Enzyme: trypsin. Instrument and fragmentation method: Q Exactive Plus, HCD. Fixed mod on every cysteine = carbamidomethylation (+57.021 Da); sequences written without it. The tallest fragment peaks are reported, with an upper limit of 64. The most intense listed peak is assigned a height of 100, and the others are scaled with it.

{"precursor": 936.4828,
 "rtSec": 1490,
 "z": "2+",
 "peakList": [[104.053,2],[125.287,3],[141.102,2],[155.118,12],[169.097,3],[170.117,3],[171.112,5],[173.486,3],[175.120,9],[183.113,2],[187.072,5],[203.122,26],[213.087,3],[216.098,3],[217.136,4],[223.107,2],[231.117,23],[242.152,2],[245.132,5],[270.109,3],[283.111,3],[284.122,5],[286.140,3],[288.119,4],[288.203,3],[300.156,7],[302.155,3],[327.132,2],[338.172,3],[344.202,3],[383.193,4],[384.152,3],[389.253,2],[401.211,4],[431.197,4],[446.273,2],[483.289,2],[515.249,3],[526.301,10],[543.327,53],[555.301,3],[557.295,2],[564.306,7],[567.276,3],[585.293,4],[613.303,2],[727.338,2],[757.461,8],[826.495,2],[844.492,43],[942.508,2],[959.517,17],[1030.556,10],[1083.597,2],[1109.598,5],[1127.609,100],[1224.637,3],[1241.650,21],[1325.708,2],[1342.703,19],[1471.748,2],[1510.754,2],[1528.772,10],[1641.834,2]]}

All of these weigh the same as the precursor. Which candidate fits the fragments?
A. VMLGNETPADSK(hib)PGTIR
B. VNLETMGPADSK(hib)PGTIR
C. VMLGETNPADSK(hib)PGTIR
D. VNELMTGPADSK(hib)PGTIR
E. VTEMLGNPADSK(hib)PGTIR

Candidate C. The number of matched b and y ions is 16 for A, 12 for B, 18 for C, 11 for D and 12 for E.

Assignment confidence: fairly confident
Fragment annotation: 175.12 y(1)+ | 288.20 y(2)+ | 389.25 y(3)+ | 446.27 y(4)+ | 543.33 y(5)+ | 757.46 y(6)+ | 844.49 y(7)+ | 959.52 y(8)+ | 1030.56 y(9)+ | 1127.61 y(10)+ | 564.31 y(10)++ | 1241.65 y(11)+ | 1342.70 y(12)+ | 1471.75 y(13)+ | 1528.77 y(14)+ | 1641.83 y(15)+ | 231.12 b(2)+ | 344.20 b(3)+ | 526.30 y(5)-NH3+ | 1109.60 y(10)-H2O+ | 555.30 y(10)-H2O++ | 1224.64 y(11)-NH3+ | 1510.75 y(14)-H2O+ | 613.30 b(6)-H2O+ | 727.34 b(7)-H2O+ | 203.12 a(2)+ | 141.10 int PA-CO | 169.10 int PA | 171.11 int LG | 187.07 int GE | 216.10 int TN | 217.14 int ML-CO | 245.13 int ML | 270.11 int GET-H2O | 288.12 int GET | 300.16 int LGE | 302.16 int MLG | 431.20 int MLGE | 585.29 int PADSK(hib) | 104.05 immonium M